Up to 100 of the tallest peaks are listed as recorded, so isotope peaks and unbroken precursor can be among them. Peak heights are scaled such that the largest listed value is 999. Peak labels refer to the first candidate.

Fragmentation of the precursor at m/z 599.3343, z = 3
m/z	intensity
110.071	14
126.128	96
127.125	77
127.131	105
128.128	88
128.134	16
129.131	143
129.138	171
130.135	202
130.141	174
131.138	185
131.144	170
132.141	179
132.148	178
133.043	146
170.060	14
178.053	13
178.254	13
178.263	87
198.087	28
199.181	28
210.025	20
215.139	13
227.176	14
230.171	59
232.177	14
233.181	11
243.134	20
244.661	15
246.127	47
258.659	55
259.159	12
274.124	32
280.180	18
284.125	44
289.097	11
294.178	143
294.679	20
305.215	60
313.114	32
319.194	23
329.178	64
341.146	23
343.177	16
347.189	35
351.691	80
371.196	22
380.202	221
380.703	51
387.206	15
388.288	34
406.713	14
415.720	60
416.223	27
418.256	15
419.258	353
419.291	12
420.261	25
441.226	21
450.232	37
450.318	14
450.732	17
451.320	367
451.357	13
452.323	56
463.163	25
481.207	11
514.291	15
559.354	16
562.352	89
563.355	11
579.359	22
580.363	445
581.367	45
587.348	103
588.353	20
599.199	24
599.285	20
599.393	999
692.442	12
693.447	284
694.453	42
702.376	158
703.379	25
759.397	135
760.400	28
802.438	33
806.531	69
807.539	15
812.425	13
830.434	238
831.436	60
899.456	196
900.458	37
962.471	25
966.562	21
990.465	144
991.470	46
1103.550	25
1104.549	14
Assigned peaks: y(1)+ 451.320, y(2)+ 580.363, y(3)+ 693.447, y(4)+ 806.531, y(5)+ 966.562, b(1)+ 419.258, b(3)+ 587.348, b(4)+ 702.376, b(5)+ 759.397, b(6)+ 830.434, b(7)+ 990.465, b(8)+ 1103.550, y(2)-H2O+ 562.352, b(6)-H2O+ 812.425, a(3)+ 559.354, a(6)+ 802.438, a(7)+ 962.471, int(LL-CO) 199.181, int(LE-CO) 215.139, int(LL) 227.176, int(LE) 243.134, int(C[+57.0215]L-CO) 246.127, int(C[+57.0215]L) 274.124, int(PAD) 284.125, int(GAC[+57.0215]) 289.097, int(PADG) 341.146, int(C[+57.0215]LL) 387.206, imm. C(cam) 133.043, cleaved tag 305.215, tag reporter 126.128, tag reporter 127.125, tag reporter 127.131, tag reporter 128.128, tag reporter 128.134, tag reporter 129.131, tag reporter 129.138, tag reporter 130.135, tag reporter 130.141, tag reporter 131.138, tag reporter 131.144, tag reporter 132.141, tag reporter 132.148, b(1)+ M+1 420.261, y(1)+ M+1 452.323, y(2)-H2O+ M+1 563.355, y(2)+ M+1 581.367, b(3)+ M+1 588.353, y(3)+ M+1 694.453, b(4)+ M+1 703.379, b(5)+ M+1 760.400, y(4)+ M+1 807.539, b(6)+ M+1 831.436, b(7)+ M+1 991.470, b(8)+ M+1 1104.549
Match: [+304.2071]-NPADGAC[+57.0215]LLEK[+304.2071] (prob. 99%)
Precursor error: +0.9 ppm
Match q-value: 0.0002
Order not shown by the fragments: P2-A3

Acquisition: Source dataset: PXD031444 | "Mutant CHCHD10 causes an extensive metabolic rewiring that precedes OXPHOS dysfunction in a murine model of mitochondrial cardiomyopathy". The sample was prepared from Mus musculus. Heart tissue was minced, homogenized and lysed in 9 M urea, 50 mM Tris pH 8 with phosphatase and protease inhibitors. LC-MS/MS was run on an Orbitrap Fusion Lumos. Recorded for this sample: material: heart. Digestion protease: trypsin. Note that the data were acquired on Orbitrap Fusion Lumos with HCD fragmentation.